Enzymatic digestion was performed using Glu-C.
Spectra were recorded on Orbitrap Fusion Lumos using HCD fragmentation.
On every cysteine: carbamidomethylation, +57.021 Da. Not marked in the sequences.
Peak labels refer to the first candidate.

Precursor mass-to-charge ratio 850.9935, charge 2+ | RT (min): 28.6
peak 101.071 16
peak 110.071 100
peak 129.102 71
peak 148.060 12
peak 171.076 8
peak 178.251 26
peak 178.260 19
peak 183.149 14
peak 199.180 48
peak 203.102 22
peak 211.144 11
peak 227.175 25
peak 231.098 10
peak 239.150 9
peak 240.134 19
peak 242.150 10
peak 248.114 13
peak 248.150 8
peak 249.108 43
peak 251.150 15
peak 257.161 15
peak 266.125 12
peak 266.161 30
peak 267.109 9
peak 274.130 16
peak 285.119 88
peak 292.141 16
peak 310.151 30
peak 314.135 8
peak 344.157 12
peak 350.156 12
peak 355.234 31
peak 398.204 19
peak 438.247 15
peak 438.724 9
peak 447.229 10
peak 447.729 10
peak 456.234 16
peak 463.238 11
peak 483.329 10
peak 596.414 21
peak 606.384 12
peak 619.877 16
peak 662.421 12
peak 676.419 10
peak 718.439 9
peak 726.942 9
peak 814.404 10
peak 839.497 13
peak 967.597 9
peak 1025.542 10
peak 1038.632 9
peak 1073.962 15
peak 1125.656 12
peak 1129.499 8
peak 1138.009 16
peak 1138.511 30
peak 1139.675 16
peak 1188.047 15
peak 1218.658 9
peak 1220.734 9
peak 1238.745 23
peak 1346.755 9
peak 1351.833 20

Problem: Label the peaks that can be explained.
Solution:
y1 +E	148.060
y2 +T	249.108
y3 +T	350.156
y4 +L	463.238
y11	1218.658
y12 +K	1346.755
b2 +II	227.175
b3 +Q	355.234
b4 +K	483.329
b5 +L	596.414
b7 +QD	839.497
b8 +K	967.597
b9 +A	1038.632
b10 +T	1139.675
b11 +V	1238.745
b11^2	619.877
b12 +L	1351.833
b12^2	676.419
b13^2 +T	726.942
y2-H2O	231.098
b11-H2O	1220.734
a2	199.180
immonium Q	101.071

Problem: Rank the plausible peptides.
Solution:
* IIQKLQDKATVLTTE: 0.99

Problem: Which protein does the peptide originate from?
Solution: Pre-mRNA-processing factor 19 (PRPF19, Q9UMS4), residues 172 to 186.

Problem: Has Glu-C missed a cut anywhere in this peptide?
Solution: Missed cleavages: none.